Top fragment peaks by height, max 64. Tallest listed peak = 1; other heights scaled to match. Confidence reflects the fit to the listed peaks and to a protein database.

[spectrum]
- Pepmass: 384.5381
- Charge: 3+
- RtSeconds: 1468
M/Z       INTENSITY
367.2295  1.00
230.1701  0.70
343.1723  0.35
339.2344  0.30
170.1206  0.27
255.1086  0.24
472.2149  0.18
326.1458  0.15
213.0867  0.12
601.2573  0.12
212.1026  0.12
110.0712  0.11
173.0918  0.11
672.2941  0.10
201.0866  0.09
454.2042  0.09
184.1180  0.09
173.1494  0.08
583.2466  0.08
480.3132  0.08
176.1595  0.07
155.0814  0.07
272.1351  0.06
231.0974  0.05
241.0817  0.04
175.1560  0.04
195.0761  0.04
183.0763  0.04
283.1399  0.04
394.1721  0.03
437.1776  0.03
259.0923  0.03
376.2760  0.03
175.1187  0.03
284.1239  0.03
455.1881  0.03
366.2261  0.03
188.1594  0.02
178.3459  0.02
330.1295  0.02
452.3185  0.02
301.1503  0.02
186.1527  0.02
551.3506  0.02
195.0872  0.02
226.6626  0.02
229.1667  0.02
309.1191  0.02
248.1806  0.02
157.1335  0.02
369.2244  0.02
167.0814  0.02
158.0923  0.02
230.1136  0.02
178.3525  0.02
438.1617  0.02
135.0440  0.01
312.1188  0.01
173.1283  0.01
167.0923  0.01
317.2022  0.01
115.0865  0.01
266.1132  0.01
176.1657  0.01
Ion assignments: 175.1187 = y(1) +R, 272.1351 = y(2) +D[-18.0106], 343.1723 = y(3) +A, 472.2149 = y(4) +E, 601.2573 = y(5) +E, 672.2941 = y(6) +A, 367.2295 = b(1) +[+229.1629]-H, 184.1180 = b(1)++, 480.3132 = b(2) +I, 551.3506 = b(3) +A, 158.0923 = y(1)-NH3, 255.1086 = y(2)-NH3, 326.1458 = y(3)-NH3, 454.2042 = y(4)-H2O, 455.1881 = y(4)-NH3, 583.2466 = y(5)-H2O, 339.2344 = a(1), 452.3185 = a(2), 173.0918 = internal-AE-CO, 183.0763 = internal-AE-H2O, 201.0866 = internal-AE, 231.0974 = internal-EE-CO, 241.0817 = internal-EE-H2O, 259.0923 = internal-EE, 312.1188 = internal-AEE-H2O, 330.1295 = internal-AEE, 110.0712 = imm(H), 230.1701 = whole tag
Hits: {"[+229.1629]-HIAEEAD[-18.0106]R": 0.90}
Mass error: -0.8 ppm
Share of listed intensity explained: 75%
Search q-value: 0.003
Order not fixed by the main ion series: none

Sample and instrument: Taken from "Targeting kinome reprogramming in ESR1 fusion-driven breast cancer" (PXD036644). The study covers Homo sapiens and Mus musculus. The sample: material: patient-derived xenograft tumor; clinical group: ER-positive breast cancer; fraction: 05. Peptides were generated by digestion with trypsin. Data were collected with HCD fragmentation on LTQ Orbitrap.